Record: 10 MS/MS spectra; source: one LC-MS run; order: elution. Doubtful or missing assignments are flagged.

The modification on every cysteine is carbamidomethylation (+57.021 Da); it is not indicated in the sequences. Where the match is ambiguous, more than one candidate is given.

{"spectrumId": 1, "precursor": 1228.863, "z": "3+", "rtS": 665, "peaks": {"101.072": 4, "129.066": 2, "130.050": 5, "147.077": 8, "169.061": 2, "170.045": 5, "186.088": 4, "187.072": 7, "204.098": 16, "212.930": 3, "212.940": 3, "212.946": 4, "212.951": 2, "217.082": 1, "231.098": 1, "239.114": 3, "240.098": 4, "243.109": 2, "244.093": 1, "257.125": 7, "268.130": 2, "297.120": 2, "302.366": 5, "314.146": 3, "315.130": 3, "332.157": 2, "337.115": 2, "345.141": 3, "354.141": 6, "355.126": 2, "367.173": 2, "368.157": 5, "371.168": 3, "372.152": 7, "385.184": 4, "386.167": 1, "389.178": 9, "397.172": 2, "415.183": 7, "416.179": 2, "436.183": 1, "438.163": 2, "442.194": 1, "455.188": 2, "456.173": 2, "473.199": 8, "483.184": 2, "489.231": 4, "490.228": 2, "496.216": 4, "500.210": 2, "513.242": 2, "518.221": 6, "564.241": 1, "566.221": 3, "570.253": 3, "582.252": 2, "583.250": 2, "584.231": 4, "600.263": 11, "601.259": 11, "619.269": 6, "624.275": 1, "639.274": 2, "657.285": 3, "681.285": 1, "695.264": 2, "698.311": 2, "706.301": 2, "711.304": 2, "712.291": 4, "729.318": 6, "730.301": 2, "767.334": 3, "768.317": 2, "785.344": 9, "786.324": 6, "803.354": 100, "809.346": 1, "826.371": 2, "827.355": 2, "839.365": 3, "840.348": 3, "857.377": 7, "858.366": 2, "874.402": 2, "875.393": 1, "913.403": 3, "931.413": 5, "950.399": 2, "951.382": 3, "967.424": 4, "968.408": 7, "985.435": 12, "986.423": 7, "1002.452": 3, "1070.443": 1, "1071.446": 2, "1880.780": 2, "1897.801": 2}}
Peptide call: TDQQQQQQPTDQQQQGGEN[Deamidated]TGNNQAQPSTEGQGQ (confidence 20%) or TDQQQQQQPTDQQQQGGENTGN[Deamidated]NQAQPSTEGQGQ (confidence 20%) or TDQQQQQQPTDQQQQGGENTGNN[Deamidated]QAQPSTEGQGQ (confidence 20%) or TDQQQQQQPTDQQQ[Deamidated]QGGENTGNNQAQPSTEGQGQ (confidence 5%)
Peak assignments (top candidate):
101.07  immonium Q
129.07  y1-H2O
130.05  y1-NH3
147.08  y1
186.09  y2-H2O
187.07  y2-NH3
204.10  y2
217.08  b2
231.10  internal-TE
243.11  internal-NQ
244.09  internal-DQ
257.13  internal-QQ
314.15  y3-H2O
315.13  y3-NH3
332.16  y3
345.14  b3
371.17  y4-H2O
372.15  y4-NH3
385.18  internal-QQQ
389.18  y4
415.18  internal-PSTE
416.18  internal-TEGQ
442.19  internal-QPTD
455.19  b4-H2O
456.17  b4-NH3
473.20  b4
500.21  y5-H2O
513.24  internal-QQQQ
518.22  y5
570.25  internal-PTDQQ
583.25  b5-H2O
584.23  b5-NH3
600.26  internal-PSTEGQ
601.26  b5
619.27  y6
698.31  internal-PTDQQQ
706.30  y7
711.30  b6-H2O
712.29  b6-NH3
729.32  b6
785.34  y8-H2O
786.32  y8-NH3
803.35  y8
839.37  b7-H2O
840.35  b7-NH3
857.38  b7
913.40  y9-H2O
931.41  y9
967.42  b8-H2O
968.41  b8-NH3
985.44  b8
1002.45  y10

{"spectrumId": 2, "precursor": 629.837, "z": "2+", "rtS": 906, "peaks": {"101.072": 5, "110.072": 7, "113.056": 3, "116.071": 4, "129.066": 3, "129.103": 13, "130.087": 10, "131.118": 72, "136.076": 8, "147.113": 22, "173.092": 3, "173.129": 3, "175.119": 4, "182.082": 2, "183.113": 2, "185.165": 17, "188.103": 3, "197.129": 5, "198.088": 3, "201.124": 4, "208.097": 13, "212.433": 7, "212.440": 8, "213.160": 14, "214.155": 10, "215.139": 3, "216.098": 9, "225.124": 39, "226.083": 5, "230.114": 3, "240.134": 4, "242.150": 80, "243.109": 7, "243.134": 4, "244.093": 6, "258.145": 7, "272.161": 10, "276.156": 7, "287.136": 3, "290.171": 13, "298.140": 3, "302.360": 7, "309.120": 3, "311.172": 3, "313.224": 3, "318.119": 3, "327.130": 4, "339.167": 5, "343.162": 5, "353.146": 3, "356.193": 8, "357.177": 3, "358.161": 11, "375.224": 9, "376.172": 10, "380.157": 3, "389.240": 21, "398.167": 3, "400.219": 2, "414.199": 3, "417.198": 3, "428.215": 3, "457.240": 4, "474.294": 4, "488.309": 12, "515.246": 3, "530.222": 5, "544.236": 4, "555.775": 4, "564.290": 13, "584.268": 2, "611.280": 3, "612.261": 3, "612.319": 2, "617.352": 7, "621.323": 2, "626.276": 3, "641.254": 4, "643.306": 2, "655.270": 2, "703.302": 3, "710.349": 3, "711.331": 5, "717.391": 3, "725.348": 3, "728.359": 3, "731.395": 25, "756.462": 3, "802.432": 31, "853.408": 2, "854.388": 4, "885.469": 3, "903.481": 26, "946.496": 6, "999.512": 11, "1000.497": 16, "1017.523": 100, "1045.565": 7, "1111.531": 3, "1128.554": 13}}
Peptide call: LQNTANEVVE[Methyl]K (confidence 80%) or LQNTANE[Methyl]VVEK (confidence 10%)
Peak assignments (top candidate):
101.07  immonium Q
129.10  y1-H2O
130.09  y1-NH3
147.11  y1
173.09  internal-TA
188.10  internal-NT-CO
198.09  internal-NT-H2O
214.16  a2
215.14  internal-VE[Methyl]-CO
216.10  internal-NT
225.12  b2-NH3
226.08  internal-NE-H2O
242.15  b2
243.11  internal-QN
243.13  internal-VE[Methyl]
244.09  internal-NE
272.16  y2-H2O
287.14  internal-NTA
290.17  y2
339.17  b3-NH3
343.16  internal-NEV
356.19  b3
389.24  y3
414.20  internal-ANEV
457.24  b4
488.31  y4
564.29  y10-H2O++
617.35  y5
621.32  precursor-NH3++
731.40  y6
802.43  y7
853.41  b8-NH3
885.47  y8-H2O
903.48  y8
999.51  y9-H2O
1000.50  y9-NH3
1017.52  y9
1128.55  y10-NH3

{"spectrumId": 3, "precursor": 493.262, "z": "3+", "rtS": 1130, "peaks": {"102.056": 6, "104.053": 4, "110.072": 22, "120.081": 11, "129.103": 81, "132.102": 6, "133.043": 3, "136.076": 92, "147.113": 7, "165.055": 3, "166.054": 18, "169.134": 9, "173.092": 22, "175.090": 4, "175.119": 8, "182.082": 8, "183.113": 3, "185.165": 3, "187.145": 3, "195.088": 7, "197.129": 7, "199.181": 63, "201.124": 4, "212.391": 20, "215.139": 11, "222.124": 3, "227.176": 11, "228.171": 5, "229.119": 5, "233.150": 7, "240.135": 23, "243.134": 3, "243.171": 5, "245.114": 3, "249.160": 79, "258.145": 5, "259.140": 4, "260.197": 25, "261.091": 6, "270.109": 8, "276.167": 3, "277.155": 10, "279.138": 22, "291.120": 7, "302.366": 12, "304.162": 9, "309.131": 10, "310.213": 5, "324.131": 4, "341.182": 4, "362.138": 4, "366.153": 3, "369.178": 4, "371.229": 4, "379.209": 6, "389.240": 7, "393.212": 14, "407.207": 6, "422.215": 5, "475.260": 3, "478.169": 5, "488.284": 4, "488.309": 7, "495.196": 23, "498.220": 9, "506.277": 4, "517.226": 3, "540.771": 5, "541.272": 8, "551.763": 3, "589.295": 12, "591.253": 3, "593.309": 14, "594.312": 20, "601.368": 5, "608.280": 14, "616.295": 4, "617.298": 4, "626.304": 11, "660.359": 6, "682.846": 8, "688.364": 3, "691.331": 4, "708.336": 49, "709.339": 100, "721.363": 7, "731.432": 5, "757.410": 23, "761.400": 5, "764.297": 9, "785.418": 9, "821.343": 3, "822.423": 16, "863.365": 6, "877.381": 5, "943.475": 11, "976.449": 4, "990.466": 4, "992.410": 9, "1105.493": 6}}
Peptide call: IINGHGEPGDVEKL (confidence 99%)
Cleavages seen: 10 of 13 | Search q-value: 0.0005 | Order not fixed by the main ion series: N3-G4, G6-E7, G9-D10
Peak assignments:
102.06  immonium E
110.07  immonium H
132.10  y1
199.18  a2
227.18  b2
243.17  y2-NH3
260.20  y2
371.23  y3-H2O
379.21  y7++
389.24  y3
488.31  y4
540.77  y10++
617.30  y12-H2O++
626.30  y12++
660.36  y6
682.85  y13++
721.36  b7
757.41  y7
943.48  y9
990.47  b10

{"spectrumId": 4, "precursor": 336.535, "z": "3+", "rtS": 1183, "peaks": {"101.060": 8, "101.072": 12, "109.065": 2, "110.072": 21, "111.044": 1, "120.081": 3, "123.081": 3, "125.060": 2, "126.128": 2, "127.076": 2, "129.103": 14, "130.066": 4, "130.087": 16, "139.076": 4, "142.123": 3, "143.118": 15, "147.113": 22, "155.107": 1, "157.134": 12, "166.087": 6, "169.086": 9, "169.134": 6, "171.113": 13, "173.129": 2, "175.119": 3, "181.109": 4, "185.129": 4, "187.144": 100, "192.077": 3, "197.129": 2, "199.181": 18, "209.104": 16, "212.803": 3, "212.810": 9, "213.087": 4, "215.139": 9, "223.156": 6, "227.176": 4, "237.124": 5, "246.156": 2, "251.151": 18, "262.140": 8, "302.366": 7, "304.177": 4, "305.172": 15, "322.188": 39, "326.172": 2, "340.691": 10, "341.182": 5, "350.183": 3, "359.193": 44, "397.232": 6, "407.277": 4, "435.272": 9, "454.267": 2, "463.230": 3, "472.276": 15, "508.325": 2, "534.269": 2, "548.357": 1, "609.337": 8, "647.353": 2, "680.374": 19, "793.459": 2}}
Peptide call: TLIAHLPDK (confidence 99%)
Cleavages seen: 7 of 8 | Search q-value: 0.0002 | Order not fixed by the main ion series: T1-L2
Peak assignments:
110.07  immonium H
129.10  y1-H2O
130.09  y1-NH3
147.11  y1
157.13  internal-IA-CO
181.11  internal-AH-CO
185.13  internal-IA
187.14  a2
197.13  b2-H2O
199.18  internal-LI-CO
209.10  internal-AH
213.09  internal-PD
215.14  b2
223.16  internal-HL-CO
227.18  internal-LI
251.15  internal-HL
262.14  y2
305.17  y5++
322.19  internal-IAH
326.17  internal-LPD
340.69  y6++
341.18  y3-H2O
359.19  y3
397.23  y7++
435.27  internal-LIAH
454.27  y4-H2O
463.23  internal-HLPD
472.28  y4
609.34  y5
680.37  y6
793.46  y7

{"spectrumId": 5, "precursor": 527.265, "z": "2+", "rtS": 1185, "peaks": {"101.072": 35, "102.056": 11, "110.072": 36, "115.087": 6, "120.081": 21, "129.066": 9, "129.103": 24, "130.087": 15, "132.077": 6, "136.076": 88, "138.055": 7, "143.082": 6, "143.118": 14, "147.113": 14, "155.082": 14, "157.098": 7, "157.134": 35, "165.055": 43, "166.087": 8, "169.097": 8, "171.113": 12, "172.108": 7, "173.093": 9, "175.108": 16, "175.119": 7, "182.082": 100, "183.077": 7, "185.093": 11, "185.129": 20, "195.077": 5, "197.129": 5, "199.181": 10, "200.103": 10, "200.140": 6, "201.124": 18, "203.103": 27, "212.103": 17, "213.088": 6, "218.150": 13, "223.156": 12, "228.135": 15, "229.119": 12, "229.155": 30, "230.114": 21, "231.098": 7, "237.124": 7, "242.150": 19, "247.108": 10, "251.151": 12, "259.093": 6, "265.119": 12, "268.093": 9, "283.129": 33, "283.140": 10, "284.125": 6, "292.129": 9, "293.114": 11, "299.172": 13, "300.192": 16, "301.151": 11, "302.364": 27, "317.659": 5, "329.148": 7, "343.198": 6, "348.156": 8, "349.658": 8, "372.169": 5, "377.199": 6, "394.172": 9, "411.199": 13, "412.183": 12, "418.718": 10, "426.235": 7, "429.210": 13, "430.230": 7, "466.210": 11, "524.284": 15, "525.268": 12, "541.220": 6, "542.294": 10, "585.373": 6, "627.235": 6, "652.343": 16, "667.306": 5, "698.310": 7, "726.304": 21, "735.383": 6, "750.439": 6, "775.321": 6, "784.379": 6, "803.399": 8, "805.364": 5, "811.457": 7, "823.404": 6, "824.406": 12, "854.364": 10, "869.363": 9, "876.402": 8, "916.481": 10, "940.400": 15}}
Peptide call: QATQLQTTY (confidence 99%)
Cleavages seen: 6 of 8 | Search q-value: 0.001 | From protein: ATP synthase subunit b (atpF_1, A0A1S0VG86) | Order not fixed by the main ion series: Q1-A2, Q6-T7
Peak assignments:
101.07  a1
136.08  immonium Y
172.11  a2
182.08  y1
183.08  b2-NH3
200.10  b2
265.12  y2-H2O
283.13  y2
283.14  b3-H2O
284.13  b3-NH3
301.15  b3
343.20  internal-TQL
411.20  b4-H2O
412.18  b4-NH3
429.21  b4
524.28  b5-H2O
525.27  b5-NH3
542.29  b5
652.34  b6-H2O

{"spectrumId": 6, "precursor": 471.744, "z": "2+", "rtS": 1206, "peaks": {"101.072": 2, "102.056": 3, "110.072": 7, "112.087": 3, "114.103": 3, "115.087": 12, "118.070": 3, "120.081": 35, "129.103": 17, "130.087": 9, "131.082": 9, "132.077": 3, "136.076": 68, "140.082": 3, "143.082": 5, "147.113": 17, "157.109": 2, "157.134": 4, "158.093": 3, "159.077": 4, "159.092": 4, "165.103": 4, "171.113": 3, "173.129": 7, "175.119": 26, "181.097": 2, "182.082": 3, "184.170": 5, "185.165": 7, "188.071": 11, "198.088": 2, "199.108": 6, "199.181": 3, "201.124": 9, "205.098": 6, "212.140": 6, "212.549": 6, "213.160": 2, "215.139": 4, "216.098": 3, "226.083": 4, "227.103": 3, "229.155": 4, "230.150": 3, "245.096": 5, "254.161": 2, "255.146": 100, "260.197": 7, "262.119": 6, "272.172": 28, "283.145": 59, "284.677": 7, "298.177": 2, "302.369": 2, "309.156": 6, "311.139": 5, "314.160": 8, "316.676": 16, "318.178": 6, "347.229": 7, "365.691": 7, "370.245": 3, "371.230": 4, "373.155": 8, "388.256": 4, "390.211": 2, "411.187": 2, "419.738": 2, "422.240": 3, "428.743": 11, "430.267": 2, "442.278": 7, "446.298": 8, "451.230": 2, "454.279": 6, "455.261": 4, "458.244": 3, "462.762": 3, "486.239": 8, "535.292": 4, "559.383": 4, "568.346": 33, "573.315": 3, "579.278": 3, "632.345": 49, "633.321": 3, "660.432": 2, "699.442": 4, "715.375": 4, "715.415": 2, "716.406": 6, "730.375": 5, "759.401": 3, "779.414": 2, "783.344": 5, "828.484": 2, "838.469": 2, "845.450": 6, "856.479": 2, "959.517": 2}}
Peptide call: YFPM[Oxidation]QIK (confidence 99%)
Cleavages seen: 6 of 6 | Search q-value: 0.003 | From protein: Enhanced entry protein EnhA (C3928_04245, A0A0C9NYS4) | Order not fixed by the main ion series: none
Peak assignments:
101.07  immonium Q
120.08  immonium F
129.10  y1-H2O
130.09  y1-NH3
136.08  immonium Y
147.11  y1
260.20  y2
283.15  a2
284.68  y5-CH4SO++
311.14  b2
316.68  y5++
370.25  y3-H2O
371.23  y3-NH3
373.16  internal-PM[Oxidation]Q
388.26  y3
390.21  y6++
486.24  internal-PM[Oxidation]QI
535.29  y4
568.35  y5-CH4SO
632.35  y5
715.42  y6-CH4SO
779.41  y6

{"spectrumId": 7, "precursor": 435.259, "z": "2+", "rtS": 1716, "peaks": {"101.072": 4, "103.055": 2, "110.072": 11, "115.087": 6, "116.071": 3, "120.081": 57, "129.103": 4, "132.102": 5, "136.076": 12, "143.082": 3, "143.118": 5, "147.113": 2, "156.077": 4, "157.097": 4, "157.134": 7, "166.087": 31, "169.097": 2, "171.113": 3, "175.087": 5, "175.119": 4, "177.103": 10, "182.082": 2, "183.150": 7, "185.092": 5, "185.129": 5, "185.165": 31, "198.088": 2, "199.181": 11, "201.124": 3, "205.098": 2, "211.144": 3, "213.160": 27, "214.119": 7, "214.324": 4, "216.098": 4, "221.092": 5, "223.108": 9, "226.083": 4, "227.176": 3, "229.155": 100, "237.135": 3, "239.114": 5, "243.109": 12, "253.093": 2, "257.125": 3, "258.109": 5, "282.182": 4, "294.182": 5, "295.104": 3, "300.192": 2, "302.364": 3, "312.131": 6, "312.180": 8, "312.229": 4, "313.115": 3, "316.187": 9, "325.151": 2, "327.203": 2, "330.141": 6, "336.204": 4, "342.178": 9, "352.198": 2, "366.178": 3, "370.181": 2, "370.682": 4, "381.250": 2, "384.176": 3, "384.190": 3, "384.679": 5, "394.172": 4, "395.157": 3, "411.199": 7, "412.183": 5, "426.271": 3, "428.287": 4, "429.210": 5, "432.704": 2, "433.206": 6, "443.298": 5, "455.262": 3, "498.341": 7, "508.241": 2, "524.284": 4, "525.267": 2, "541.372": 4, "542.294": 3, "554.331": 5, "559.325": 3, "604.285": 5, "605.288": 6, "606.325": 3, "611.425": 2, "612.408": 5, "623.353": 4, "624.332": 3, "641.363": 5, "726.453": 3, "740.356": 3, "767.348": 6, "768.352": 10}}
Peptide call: VLVNQSPL (confidence 99%)
Cleavages seen: 6 of 7 | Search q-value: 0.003 | Order not fixed by the main ion series: V1-L2
Peak assignments:
101.07  immonium Q
132.10  y1
185.17  a2
211.14  y2-H2O
213.16  b2
229.16  y2
312.13  internal-NQS-H2O
312.23  b3
316.19  y3
327.20  internal-LVN
330.14  internal-NQS
342.18  internal-VNQ
426.27  b4
429.21  internal-VNQS
455.26  internal-LVNQ
554.33  b5
623.35  b6-H2O
624.33  b6-NH3
641.36  b6

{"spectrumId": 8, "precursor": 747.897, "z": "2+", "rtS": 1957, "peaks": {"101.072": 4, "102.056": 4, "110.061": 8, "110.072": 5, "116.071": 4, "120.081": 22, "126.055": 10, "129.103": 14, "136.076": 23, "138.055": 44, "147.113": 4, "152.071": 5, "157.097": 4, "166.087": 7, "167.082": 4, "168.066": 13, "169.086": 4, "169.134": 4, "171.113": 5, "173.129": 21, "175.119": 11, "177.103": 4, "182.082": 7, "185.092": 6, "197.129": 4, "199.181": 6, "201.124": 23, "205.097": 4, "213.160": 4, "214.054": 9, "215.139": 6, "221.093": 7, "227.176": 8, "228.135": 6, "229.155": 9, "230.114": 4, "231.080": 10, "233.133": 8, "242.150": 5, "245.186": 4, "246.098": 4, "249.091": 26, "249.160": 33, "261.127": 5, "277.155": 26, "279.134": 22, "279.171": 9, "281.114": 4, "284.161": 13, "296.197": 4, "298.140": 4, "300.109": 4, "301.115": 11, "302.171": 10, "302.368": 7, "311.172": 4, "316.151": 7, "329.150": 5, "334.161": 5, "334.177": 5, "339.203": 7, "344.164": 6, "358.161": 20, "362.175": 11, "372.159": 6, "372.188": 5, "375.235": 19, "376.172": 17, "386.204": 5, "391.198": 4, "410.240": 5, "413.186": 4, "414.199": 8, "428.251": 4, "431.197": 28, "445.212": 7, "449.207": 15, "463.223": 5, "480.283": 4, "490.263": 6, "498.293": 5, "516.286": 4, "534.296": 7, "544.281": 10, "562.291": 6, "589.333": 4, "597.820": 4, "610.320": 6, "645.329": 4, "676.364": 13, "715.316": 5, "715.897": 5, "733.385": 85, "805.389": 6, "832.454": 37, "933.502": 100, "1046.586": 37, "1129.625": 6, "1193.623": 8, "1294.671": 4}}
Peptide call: SLTM[Oxidation]ITVGSVDSIR (confidence 99%)
Cleavages seen: 11 of 13 | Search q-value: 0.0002 | Order not fixed by the main ion series: S1-L2, S12-I13
Peak assignments:
129.10  internal-VG-CO
157.10  internal-VG
173.13  a2
175.12  y1
197.13  internal-LT-H2O
201.12  b2
215.14  internal-LT
231.08  internal-TM[Oxidation]-H2O
233.13  internal-M[Oxidation]I-CO
249.09  internal-TM[Oxidation]
261.13  internal-M[Oxidation]I
284.16  b3-H2O
298.14  internal-DSI-H2O
302.17  b3
316.15  internal-DSI
344.16  internal-LTM[Oxidation]-H2O
362.18  internal-LTM[Oxidation]
375.24  y3
431.20  b4-H2O
449.21  b4
463.22  internal-TM[Oxidation]IT
490.26  y4
498.29  b5-CH4SO
534.30  a5
544.28  b5-H2O
562.29  b5
589.33  y5
645.33  b6-H2O
676.36  y6
715.90  precursor-CH4SO++
733.39  y7
832.45  y8
933.50  y9
1046.59  y10
1129.63  y11-CH4SO
1193.62  y11
1294.67  y12

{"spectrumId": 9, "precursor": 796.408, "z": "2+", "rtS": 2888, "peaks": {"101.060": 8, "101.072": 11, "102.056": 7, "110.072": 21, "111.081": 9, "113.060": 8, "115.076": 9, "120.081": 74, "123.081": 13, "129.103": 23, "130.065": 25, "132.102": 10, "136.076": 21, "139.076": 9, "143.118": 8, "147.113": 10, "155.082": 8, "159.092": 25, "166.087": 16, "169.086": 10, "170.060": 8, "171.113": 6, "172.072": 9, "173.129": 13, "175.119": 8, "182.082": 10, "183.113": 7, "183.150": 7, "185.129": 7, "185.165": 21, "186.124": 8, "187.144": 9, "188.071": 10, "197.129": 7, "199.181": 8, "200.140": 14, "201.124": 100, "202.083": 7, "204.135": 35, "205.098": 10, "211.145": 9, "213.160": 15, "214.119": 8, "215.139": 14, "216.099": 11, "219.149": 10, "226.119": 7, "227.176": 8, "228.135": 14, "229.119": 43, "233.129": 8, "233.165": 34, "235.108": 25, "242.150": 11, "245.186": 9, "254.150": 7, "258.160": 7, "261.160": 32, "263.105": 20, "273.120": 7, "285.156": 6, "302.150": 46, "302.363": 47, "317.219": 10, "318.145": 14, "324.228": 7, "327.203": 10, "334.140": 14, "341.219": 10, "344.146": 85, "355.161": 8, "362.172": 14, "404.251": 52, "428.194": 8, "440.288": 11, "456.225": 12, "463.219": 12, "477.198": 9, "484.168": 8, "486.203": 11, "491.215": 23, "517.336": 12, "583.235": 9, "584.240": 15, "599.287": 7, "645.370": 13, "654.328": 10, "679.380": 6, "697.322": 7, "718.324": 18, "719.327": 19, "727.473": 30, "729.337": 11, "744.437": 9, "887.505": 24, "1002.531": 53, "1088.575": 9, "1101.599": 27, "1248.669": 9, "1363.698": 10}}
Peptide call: DIDFVDCPLISIGK (confidence 99%)
Cleavages seen: 11 of 13 | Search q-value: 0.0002 | Order not fixed by the main ion series: D1-I2, P8-L9
Peak assignments:
120.08  immonium F
129.10  y1-H2O
147.11  y1
186.12  y2-H2O
201.12  a2
204.14  y2
229.12  b2
317.22  y3
324.23  internal-PLI
344.15  b3
362.17  internal-DFV
404.25  y4
463.22  a4
477.20  internal-DFVD
486.20  internal-DCPL
491.22  b4
517.34  y5
727.47  y7
887.51  y8
1002.53  y9
1101.60  y10
1248.67  y11
1363.70  y12

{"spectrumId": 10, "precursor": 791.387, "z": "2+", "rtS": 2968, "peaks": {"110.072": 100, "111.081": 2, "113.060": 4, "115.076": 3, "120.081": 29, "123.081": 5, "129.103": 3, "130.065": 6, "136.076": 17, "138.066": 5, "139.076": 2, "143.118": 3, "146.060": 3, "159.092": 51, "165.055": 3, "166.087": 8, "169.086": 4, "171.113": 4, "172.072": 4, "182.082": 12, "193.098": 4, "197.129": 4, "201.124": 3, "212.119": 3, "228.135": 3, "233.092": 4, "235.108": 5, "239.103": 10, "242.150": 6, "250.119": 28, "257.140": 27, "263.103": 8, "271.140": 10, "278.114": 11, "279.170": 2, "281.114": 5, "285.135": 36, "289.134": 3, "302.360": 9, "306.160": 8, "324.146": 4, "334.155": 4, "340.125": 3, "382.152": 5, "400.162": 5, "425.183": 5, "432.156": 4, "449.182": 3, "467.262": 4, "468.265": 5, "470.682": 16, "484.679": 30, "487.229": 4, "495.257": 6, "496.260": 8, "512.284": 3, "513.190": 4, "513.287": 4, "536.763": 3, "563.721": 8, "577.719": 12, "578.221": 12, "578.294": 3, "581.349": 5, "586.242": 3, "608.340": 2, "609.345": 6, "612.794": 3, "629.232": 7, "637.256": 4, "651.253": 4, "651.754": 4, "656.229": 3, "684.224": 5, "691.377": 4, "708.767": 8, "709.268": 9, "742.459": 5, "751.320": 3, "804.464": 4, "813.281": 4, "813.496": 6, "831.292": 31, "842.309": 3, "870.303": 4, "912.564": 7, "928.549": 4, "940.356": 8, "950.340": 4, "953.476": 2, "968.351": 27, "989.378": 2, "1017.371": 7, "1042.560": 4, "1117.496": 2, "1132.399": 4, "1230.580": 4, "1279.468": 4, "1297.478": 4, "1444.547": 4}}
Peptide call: NYFDPITHELLGY (confidence 65%)
Peak assignments:
110.07  immonium H
120.08  immonium F
136.08  immonium Y
182.08  y1
239.10  y2
250.12  a2
278.11  b2
425.18  b3
578.29  internal-PITHE
637.26  b5
691.38  internal-PITHEL
1042.56  y9
1117.50  b9
1230.58  b10

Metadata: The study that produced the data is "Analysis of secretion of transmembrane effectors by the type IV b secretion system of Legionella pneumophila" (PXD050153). The sample was prepared from Legionella pneumophila. Proteins were subjected to digestion with trypsin. Note that the data were acquired on Q Exactive with HCD fragmentation.